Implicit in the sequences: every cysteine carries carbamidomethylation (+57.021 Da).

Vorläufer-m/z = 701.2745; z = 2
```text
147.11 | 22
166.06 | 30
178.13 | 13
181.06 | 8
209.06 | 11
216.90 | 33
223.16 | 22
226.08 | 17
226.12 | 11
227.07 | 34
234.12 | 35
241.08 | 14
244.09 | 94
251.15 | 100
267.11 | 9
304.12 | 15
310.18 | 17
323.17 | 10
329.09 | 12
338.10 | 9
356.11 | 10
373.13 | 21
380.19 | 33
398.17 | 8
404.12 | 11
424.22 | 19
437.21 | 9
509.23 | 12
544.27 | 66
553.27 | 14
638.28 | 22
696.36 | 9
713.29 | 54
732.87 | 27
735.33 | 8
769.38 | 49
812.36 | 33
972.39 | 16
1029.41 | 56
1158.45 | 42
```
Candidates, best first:
1. DQEGCVCENYK: 0.99
Chemical formula: C55H84N16O23S2
Calculated mass: 1400.5337 Da
Error: +0.6 ppm
Intensity explained: 45%
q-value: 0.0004
Precursor neutral mass: 1400.534 Da
Ions assigned: 147.11 y1, 226.08 b2-H2O, 227.07 b2-NH3, 244.09 b2, 310.18 y2, 356.11 b3-NH3, 373.13 b3, 398.17 y6-NH3²⁺, 404.12 int CEN, 424.22 y3, 553.27 y4, 713.29 y5, 812.36 y6, 972.39 y7, 1029.41 y8, 1158.45 y9

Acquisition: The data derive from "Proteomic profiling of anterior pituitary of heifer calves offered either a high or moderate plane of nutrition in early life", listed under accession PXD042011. The material is from Bos taurus. Conditions of this sample: material: anterior pituitary; treatment: high plane of nutrition; time: 21 weeks of age. Proteins were digested with trypsin. Run on Q Exactive HF, fragmented with HCD.